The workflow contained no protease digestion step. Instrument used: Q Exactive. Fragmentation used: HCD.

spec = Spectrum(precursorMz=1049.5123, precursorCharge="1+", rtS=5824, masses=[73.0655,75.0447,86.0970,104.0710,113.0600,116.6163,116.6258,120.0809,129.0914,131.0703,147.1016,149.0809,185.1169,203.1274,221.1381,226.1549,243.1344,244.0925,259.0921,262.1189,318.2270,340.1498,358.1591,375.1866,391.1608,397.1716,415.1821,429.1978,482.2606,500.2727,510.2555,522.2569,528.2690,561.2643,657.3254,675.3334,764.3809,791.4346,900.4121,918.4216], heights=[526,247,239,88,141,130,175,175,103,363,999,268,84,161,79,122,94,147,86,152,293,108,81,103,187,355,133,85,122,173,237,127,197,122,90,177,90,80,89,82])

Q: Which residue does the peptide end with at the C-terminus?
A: Residue: leucine or isoleucine (L/I).

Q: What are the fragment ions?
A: y3+ +NEL (375.1866), y4+ +F (522.2569), y7+ +VGL (791.4346), b2+ +EE (259.0921), b3+ +V (358.1591), b4+ +G (415.1821), b5+ +L (528.2690), b6+ +F (675.3334), b8+ +NE (918.4216), y2-H2O+ (243.1344), b4-H2O+ (397.1716), b5-H2O+ (510.2555), b6-H2O+ (657.3254), b8-H2O+ (900.4121), a5+ (500.2727), int FNE (391.1608), imm(L/I) (86.0970), imm(F) (120.0809)

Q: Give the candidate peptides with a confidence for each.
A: EEVGLFNEL
Confidence in the match: 99%
Not ruled out: none in contention

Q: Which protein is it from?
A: Cyclic AMP-dependent transcription factor ATF-2 (ATF2, P15336), residues 80 to 88 (shared; other genes: 1).

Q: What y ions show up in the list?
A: y3, y4 and y7.